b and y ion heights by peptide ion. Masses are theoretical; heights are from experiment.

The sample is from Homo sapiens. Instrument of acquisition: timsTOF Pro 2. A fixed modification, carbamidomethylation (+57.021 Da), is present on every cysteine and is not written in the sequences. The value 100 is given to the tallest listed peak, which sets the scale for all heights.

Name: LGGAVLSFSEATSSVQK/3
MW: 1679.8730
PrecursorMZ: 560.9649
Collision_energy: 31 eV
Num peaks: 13
398.240 83 b5
461.272 62 y4
468.735 83 y9++
511.324 75 b6
542.269 87 y10++
548.304 63 y5
598.356 54 b7
642.328 61 y12++
649.352 25 y6
720.389 36 y7
784.402 54 y16++
849.431 100 y8
936.463 42 y9

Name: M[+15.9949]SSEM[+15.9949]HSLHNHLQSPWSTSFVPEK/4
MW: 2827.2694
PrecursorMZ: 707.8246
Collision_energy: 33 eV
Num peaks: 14
235.075 77 b2
373.208 84 y3
472.277 72 y4
619.345 68 y5
706.377 55 y6
782.835 67 b13++
807.425 97 y7
826.351 66 b14++
894.457 100 y8
1072.419 40 b9
1080.536 43 y9
1177.589 48 y10
1186.462 68 b10
1323.521 52 b11

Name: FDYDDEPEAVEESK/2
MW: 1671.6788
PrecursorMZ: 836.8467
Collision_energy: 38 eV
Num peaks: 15
363.187 41 y3
492.230 27 y4
541.193 47 b4
591.298 20 y5
656.220 41 b5
662.336 48 y6
785.262 24 b6
791.378 37 y7
888.431 100 y8
1017.474 15 y9
1082.395 48 b9
1132.500 5 y10
1181.463 29 b10
1247.527 42 y11
1410.591 10 y12

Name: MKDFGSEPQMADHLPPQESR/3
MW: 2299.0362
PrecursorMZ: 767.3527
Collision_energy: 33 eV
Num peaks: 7
260.143 11 b2
616.305 40 y5
713.358 100 y6
794.350 70 b14++
891.403 10 b16++
1020.445 50 b9
1020.958 67 y18++

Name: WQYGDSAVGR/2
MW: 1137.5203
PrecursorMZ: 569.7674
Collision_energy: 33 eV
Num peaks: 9
315.145 71 b2
402.246 36 y4
478.208 32 b3
489.278 34 y5
604.305 11 y6
661.326 47 y7
737.289 33 b6
824.390 100 y8
952.448 28 y9

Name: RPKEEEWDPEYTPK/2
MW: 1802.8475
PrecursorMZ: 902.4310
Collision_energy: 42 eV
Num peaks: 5
244.166 100 y2
508.277 89 y4
511.299 58 b4
734.372 85 y6
1070.490 56 b8

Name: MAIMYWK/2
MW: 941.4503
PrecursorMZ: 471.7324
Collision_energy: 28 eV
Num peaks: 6
316.169 72 b3
333.192 72 y2
496.255 38 y3
627.296 45 y4
740.380 100 y5
811.417 59 y6

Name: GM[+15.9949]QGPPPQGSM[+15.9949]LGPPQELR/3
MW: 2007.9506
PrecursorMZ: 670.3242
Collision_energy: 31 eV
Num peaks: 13
390.144 74 b4
545.304 68 y4
572.295 12 y10++
642.357 71 y5
713.361 71 y13++
739.410 35 y6
761.888 100 y14++
796.431 91 y7
809.361 63 b8
810.414 52 y15++
838.925 35 y16++
866.383 59 b9
909.515 58 y8